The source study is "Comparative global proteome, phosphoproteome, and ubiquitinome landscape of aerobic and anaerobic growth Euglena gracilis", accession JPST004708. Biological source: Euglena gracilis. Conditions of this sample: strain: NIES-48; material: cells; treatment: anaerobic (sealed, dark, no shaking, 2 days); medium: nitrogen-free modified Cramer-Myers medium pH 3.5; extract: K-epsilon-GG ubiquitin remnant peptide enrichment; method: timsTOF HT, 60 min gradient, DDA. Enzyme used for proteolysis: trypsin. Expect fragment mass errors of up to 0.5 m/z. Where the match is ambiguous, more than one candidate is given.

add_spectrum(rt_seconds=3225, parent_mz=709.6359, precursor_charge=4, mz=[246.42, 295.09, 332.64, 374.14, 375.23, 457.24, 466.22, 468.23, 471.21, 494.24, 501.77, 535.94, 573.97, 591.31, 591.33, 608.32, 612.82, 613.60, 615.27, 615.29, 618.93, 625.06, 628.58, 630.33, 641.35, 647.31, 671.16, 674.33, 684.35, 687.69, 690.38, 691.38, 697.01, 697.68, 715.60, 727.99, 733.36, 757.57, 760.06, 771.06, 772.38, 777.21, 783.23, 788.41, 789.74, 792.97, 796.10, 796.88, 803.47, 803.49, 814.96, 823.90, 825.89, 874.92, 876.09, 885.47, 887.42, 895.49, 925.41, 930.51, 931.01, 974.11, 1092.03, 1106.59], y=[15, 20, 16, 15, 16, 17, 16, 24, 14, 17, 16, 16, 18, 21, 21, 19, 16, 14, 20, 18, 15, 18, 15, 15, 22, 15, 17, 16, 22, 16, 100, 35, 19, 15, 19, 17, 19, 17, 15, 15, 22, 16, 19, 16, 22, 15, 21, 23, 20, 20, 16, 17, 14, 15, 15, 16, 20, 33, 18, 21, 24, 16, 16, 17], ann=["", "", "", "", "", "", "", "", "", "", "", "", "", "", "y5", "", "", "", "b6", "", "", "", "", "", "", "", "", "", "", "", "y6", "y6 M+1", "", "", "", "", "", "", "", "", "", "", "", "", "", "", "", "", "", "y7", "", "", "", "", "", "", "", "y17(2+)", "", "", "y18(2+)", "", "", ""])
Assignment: GQGVIC[+57.0215]VYVAIGQKASSVSQIVTTLEK - 0.90
Mass error: -2.4 ppm | Share of listed intensity explained: 20% | Observed mass: 2834.514 Da | Stretches of unproven order: G1-C6, V7-V9, I11-Q20, T23-K27